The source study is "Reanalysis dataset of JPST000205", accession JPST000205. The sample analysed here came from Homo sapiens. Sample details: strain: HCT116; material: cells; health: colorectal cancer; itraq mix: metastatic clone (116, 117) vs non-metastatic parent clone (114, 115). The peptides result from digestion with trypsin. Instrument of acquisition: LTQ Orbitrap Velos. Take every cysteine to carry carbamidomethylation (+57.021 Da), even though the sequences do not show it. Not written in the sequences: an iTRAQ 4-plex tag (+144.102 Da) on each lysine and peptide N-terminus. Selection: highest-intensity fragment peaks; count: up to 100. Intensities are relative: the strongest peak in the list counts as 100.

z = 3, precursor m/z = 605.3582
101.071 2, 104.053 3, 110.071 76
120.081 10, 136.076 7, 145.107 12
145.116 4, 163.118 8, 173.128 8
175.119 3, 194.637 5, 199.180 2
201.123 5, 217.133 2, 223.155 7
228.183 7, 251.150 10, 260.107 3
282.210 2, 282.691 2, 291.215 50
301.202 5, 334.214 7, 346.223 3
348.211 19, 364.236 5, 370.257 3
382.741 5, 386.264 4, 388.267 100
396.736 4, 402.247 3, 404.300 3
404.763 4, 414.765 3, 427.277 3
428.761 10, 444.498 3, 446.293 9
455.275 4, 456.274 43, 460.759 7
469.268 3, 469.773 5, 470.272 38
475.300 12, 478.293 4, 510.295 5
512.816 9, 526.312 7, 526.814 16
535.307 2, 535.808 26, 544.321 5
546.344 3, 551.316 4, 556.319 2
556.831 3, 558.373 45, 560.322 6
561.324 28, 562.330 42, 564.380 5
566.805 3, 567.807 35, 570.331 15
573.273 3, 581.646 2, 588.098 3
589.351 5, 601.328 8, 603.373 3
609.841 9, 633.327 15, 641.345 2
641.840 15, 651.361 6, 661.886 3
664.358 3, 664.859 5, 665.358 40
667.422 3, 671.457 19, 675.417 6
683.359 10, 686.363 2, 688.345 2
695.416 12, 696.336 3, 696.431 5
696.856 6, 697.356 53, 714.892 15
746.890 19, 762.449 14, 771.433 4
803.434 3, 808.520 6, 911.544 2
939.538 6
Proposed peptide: FKMPFLSISSPK (prob. 0.99)
Modifications: only the fixed ones
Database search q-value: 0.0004
Precursor neutral mass: 1813.053 Da
Order not fixed by the main ion series: F1-K2
Ions assigned: 291.215 y1, 388.267 y2, 194.637 y2++, 475.300 y3, 562.330 y4, 675.417 y5, 762.449 y6, 564.380 b2, 282.691 b2++, 695.416 b3, 348.211 b3++, 396.736 b4++, 939.538 b5, 470.272 b5++, 526.814 b6++, 570.331 b7++, 370.257 y2-H2O, 544.321 y4-H2O, 561.324 b7-H2O++, 667.422 a3, 911.544 a5, 104.053 M immonium, 120.081 F immonium